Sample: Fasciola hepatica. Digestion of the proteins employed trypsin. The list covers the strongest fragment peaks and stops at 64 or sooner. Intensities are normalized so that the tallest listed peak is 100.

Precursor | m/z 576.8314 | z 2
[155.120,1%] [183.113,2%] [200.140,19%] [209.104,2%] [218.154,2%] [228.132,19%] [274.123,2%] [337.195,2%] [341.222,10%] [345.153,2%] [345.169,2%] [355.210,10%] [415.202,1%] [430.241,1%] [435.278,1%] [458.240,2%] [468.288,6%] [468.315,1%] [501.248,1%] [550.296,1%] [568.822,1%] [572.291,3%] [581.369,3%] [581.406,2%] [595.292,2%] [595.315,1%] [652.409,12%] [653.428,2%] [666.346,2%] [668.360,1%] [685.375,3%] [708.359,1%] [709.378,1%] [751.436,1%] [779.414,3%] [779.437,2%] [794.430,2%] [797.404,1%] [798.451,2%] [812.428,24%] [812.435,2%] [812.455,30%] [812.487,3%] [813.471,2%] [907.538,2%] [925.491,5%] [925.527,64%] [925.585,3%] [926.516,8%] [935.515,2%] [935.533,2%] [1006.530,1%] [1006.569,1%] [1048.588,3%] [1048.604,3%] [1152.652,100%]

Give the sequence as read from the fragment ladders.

Precursor m/z = 576.8314, charge = 2+, neutral mass = 1151.648 Da.

y series, read from the C-terminus, beginning at water plus a proton (19.018):
y2 218.154: +199.136 = perhaps A + K (order unknown)
y3 355.210: +137.056 = H
y4 468.288: +113.078 = L/I
y5 581.369: +113.081 = L/I
y6 652.409: +71.040 = A
y7 812.435: +160.026 = C(+57.02)
y8 925.527: +113.092 = L/I
From the final y ion to the whole peptide (MH+): 227.13 = perhaps A + R, or L/I + N, or Q + V (order unknown)

b series read N-terminus first; origin at a proton (1.007):
b2 228.132: +227.125 = perhaps A + R, or L/I + N, or Q + V (order unknown)
b3 341.222: +113.090 = L/I
b4 501.248: +160.026 = C(+57.02)
b5 572.291: +71.043 = A
b6 685.375: +113.084 = L/I
b7 798.451: +113.076 = L/I
b8 935.515: +137.064 = H
b9 1006.569: +71.054 = A
Delta (MH+ - H2O - last b): 128.08 = K

Result: (227.125 Da)LC[+57.0215]ALLHAK, incomplete where a mass is shown. L = Leu or Ile.

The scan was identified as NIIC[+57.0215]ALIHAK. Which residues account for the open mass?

227.125 = NI (calculated 227.127)
The whole peptide comes to 1151.648 Da, against 1151.648 measured.

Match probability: 99%
Ions assigned: 218.154 = y_2 +AK; 355.210 = y_3 +H; 468.288 = y_4 +I; 581.369 = y_5 +L; 652.409 = y_6 +A; 812.435 = y_7 +C[+57.0215]; 925.527 = y_8 +I; 228.132 = b_2 +NI; 341.222 = b_3 +I; 501.248 = b_4 +C[+57.0215]; 572.291 = b_5 +A; 685.375 = b_6 +L; 798.451 = b_7 +I; 935.515 = b_8 +H; 1006.569 = b_9 +A; 337.195 = y_3-H2O; 200.140 = a_2; 1152.652 = p; 209.104 = internal HA; 274.123 = internal IC[+57.0215]; 458.240 = internal IIC[+57.0215]A